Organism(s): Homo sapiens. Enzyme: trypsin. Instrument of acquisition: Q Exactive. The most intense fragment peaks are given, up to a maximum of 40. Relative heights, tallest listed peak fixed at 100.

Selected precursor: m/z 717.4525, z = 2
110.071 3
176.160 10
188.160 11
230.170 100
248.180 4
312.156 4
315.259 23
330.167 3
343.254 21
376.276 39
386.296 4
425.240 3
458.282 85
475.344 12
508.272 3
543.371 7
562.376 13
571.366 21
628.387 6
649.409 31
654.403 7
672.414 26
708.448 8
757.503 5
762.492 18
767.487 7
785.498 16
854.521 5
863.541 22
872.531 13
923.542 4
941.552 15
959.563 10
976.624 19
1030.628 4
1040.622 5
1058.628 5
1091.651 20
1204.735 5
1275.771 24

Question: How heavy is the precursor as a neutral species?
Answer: Evaluating 2 × (m/z − 1.00728) gives 1432.890 Da.

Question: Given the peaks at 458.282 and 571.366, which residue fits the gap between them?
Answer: Peak-to-peak difference 113.084; matches leucine or isoleucine (L/I), residue mass 113.084.

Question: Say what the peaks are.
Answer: 230.170 (whole tag), 312.156 (internal-DIT-H2O), 315.259 (a1), 330.167 (internal-DIT), 343.254 (b1), 376.276 (y1), 458.282 (b2), 475.344 (y2), 543.371 (a3), 562.376 (y3), 571.366 (b3), 649.409 (y4), 654.403 (b4-H2O), 672.414 (b4), 708.448 (precursor-H2O++), 757.503 (a5), 762.492 (y5), 767.487 (b5-H2O), 785.498 (b5), 854.521 (b6-H2O), 863.541 (y6), 872.531 (b6), 941.552 (b7-H2O), 959.563 (b7), 976.624 (y7), 1030.628 (a8), 1040.622 (b8-H2O), 1058.628 (b8), 1091.651 (y8)

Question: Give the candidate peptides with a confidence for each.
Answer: (tmt)-IDITLSSVK(tmt), very high, 99%

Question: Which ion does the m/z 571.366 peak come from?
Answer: You are looking at b3 at m/z 571.366, which corresponds to the first 3 residues (IDI), charge 1+.